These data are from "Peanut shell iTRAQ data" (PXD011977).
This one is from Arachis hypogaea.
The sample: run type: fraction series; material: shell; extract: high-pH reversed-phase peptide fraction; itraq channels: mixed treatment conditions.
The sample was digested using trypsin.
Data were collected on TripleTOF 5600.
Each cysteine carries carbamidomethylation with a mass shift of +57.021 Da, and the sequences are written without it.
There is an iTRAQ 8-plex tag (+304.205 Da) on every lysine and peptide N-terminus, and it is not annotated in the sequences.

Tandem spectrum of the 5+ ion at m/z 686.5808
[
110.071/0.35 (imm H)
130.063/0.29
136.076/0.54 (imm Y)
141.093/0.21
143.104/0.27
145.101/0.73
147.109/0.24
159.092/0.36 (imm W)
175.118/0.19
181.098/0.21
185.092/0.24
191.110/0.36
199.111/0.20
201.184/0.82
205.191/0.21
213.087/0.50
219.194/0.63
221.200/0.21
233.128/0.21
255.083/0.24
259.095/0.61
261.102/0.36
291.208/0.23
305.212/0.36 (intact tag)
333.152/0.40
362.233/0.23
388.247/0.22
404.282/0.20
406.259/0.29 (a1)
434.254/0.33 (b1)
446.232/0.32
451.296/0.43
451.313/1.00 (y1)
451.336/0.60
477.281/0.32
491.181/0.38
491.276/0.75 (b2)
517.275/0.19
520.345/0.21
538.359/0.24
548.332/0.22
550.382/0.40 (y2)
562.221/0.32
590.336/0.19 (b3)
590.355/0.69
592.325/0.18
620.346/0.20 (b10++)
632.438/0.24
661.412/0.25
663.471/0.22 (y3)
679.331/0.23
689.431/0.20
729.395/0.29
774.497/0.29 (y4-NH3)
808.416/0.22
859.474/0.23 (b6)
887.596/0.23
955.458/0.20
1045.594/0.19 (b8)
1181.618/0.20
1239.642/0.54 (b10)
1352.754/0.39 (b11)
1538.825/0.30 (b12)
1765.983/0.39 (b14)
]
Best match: EGVPTAVSHGLWLNIPDYDAPTQLVK
Probability correct: 0.90
Competing matches: none close
Chemical formula: C143[13C]14H246N38[15N]2O45; Mass error: +2.2 ppm; Neutral mass: 3427.868 Da